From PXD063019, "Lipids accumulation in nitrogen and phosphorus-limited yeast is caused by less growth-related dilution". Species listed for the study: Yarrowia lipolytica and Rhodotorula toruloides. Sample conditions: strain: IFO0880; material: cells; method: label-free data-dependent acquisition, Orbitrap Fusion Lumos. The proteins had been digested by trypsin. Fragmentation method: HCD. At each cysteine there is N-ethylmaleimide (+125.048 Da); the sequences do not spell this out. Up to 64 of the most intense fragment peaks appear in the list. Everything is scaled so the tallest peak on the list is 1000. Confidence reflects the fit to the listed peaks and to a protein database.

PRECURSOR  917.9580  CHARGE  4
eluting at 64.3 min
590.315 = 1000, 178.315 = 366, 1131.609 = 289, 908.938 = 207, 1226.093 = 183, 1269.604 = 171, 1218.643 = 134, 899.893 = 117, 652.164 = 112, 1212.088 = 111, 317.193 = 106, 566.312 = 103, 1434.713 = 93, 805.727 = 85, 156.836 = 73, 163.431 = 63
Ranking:
1. SRPRPSASSGPVPPPSTTTADSTSESPAESLFAVAAR - 60%
Observed mass: 3667.803 Da
Explained peaks:
590.315 = 1000 [b12++], 178.315 = 366 [n/a], 1131.609 = 289 [y11], 908.938 = 207 [n/a], 1226.093 = 183 [b25++], 1269.604 = 171 [b26++], 1218.643 = 134 [y12], 899.893 = 117 [n/a], 652.164 = 112 [n/a], 1212.088 = 111 [n/a], 317.193 = 106 [y3], 566.312 = 103 [y11++], 1434.713 = 93 [y14], 805.727 = 85 [n/a], 156.836 = 73 [n/a], 163.431 = 63 [n/a]